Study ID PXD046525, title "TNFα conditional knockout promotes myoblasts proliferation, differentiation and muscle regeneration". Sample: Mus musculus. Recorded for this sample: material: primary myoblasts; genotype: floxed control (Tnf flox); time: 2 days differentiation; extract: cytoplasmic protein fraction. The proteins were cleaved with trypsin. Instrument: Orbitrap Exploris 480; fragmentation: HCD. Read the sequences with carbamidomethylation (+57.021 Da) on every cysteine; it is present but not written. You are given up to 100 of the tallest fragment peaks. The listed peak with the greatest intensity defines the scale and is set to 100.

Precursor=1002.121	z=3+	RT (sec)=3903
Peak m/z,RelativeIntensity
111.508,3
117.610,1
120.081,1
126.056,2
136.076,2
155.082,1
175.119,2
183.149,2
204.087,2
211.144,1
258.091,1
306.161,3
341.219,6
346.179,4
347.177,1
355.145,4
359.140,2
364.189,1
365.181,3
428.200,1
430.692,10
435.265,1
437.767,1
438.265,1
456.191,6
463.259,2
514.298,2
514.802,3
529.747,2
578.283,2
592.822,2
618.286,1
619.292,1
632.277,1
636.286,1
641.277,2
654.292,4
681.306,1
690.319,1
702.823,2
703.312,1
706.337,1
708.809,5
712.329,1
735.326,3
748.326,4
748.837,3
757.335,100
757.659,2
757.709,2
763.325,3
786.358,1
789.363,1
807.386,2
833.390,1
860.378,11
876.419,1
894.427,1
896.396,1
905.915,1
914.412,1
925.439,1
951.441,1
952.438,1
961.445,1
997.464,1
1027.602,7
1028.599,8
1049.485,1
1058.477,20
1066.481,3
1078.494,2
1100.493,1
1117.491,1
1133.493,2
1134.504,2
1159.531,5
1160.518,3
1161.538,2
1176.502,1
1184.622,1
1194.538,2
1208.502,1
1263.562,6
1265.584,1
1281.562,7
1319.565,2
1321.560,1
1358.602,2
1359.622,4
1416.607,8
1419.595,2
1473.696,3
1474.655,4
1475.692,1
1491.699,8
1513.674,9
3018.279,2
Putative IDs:
1. YSLVDQTSGDQSPLPPCTPTPPCAEMR - 99%
Calculated mass: 3003.3412 Da | Matched intensity: 71% | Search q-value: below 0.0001 | Protein's organism: Mus musculus | Measured neutral mass: 3003.341 Da
Fragment annotation:
* 136.076 = imm. Y
* 175.119 = y1
* 183.149 = int PL-CO
* 211.144 = int PL
* 258.091 = int PC
* 306.161 = y2
* 346.179 = b3-H2O
* 355.145 = int PPC
* 359.140 = int PCT
* 364.189 = b3
* 430.692 = y7²⁺
* 435.265 = a4
* 456.191 = int PPCT
* 463.259 = b4
* 529.747 = y9²⁺
* 578.283 = b5
* 654.292 = int PPCTPT
* 706.337 = b6
* 708.809 = y12²⁺
* 748.326 = y13-H2O²⁺
* 757.335 = y13²⁺
* 763.325 = y6
* 807.386 = b7
* 860.378 = y7
* 876.419 = b8-H2O
* 894.427 = b8
* 905.915 = y16²⁺
* 951.441 = b9
* 952.438 = b9 13C
* 961.445 = y17-NH3²⁺
* 1058.477 = y9
* 1066.481 = b10
* 1159.531 = y10
* 1176.502 = b11-H2O
* 1194.538 = b11
* 1263.562 = b12-H2O
* 1281.562 = b12
* 1319.565 = y11
* 1416.607 = y12
* 1473.696 = b14-H2O
* 1474.655 = b14-NH3
* 1491.699 = b14
* 1513.674 = y13